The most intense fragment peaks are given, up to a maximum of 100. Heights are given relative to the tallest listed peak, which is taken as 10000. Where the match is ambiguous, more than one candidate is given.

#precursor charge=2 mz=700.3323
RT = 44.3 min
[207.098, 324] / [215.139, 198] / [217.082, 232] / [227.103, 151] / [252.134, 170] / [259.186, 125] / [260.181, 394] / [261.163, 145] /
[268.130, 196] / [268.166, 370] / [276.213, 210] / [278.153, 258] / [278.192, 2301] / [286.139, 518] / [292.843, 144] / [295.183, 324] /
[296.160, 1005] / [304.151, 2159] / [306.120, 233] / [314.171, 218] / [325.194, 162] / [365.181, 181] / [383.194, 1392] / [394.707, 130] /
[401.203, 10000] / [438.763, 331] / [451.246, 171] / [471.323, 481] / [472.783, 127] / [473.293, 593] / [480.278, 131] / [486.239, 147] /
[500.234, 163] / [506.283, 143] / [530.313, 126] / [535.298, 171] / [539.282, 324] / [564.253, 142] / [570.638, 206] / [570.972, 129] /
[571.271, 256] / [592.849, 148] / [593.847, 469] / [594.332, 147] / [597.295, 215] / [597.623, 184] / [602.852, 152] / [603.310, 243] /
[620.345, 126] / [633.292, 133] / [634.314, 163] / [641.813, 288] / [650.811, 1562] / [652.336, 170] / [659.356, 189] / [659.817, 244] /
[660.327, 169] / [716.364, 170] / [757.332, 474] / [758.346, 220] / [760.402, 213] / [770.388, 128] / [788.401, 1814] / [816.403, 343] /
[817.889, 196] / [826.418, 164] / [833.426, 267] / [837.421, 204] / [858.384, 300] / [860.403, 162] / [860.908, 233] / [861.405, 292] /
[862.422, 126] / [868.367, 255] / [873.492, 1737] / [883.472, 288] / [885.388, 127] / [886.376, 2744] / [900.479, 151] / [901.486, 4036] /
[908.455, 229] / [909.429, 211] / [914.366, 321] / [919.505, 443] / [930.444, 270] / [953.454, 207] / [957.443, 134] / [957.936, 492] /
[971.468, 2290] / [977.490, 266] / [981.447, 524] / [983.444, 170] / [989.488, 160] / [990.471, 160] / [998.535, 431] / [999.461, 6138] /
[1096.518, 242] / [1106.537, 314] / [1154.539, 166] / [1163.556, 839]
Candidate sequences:
- LR[+6.0201]QS[+79.9663]GEELPPTS - 0.99
PTMs: a heavy SILAC label on R2 and phosphorylation on S4; Calculated monoisotopic mass: 1398.6488 Da; Intensity explained: 63%; Bonds covered: 7 of 11; Protein: Sperm-associated antigen 7 (SPAG7, O75391); Position in protein: 216-227; Precursor neutral mass: 1398.650 Da; Residues whose order the peaks leave open: L1-R2, Q3-S4, G5-E6, T11-S12
Ions assigned: 207.10 is y2; 304.15 is y3; 401.20 is y4; 276.21 is b2; 571.27 is b4; 757.33 is b6; 886.38 is b7; 999.46 is b8; 500.23 is b8²⁺; 1096.52 is b9; 286.14 is y3-H2O; 383.19 is y4-H2O; 259.19 is b2-NH3; 473.29 is b4-H3PO4; 530.31 is b5-H3PO4; 659.36 is b6-H3PO4; 788.40 is b7-H3PO4; 868.37 is b7-H2O; 394.71 is b7-H3PO4²⁺; 901.49 is b8-H3PO4; 981.45 is b8-H2O; 451.25 is b8-H3PO4²⁺; 998.54 is b9-H3PO4; 858.38 is a7; 971.47 is a8; 278.15 is internal PPT-H2O; 296.16 is internal PPT

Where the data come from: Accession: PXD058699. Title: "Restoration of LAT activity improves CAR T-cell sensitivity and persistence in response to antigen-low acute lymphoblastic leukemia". The specimen is from Homo sapiens. Recorded for this sample: strain: Jurkat (CD22BBz CAR clone) co-incubated with NALM6; material: cells; time: 15 min co-incubation; extract: phosphopeptides (TiO2 and Fe-NTA enrichment); fraction: high pH fraction 6. Cleavage enzyme: trypsin. The spectra come from Q Exactive HF-X, and fragmentation was by HCD.